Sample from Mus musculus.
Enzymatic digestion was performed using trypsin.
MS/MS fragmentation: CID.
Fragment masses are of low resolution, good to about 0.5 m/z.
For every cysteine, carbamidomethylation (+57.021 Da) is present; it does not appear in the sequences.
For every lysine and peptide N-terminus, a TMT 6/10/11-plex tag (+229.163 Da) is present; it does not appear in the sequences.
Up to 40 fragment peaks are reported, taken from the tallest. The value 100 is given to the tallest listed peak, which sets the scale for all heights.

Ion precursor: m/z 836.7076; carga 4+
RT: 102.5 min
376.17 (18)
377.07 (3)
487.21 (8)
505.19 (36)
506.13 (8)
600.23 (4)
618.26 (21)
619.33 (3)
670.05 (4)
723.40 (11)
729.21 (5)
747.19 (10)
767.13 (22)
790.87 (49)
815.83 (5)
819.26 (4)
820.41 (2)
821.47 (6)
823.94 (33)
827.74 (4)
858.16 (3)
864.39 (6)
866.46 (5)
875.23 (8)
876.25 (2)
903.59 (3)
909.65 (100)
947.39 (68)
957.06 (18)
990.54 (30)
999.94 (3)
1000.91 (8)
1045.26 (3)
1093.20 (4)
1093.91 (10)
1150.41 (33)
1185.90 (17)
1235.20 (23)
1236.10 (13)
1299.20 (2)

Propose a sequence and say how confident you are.
AVVVTGFGPFGEHTVNASWIAVQELEK
Estimated confidence: firm, 99%
Also possible: nothing close

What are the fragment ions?
y(1) at 376.17; y(1) 13C at 377.07; y(2)-H2O at 487.21; y(2) at 505.19; y(2) 13C at 506.13; y(3)-H2O at 600.23; y(3) at 618.26; y(3) 13C at 619.33; y(4)-H2O at 729.21; y(4) at 747.19; b(15)++ at 864.39; y(5) at 875.23; y(5) 13C at 876.25; b(7) at 903.59; b(17)++ at 957.06; b(18)++ at 1000.91; b(19)++ at 1093.91; b(20)++ at 1150.41; b(21)++ at 1185.90; b(22)++ at 1235.20; b(23)++ at 1299.20

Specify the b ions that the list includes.
b7, b15, b17, b18, b19, b20, b21, b22 and b23.

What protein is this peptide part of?
Pyroglutamyl-peptidase 1 (Pgpep1, Q9ESW8), residues 7 to 33.

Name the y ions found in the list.
y1, y2, y3, y4 and y5.

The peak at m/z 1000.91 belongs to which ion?
m/z 1000.91 is due to b(18)++, that is, the first 18 residues (AVVVTGFGPFGEHTVNAS), charge 2+.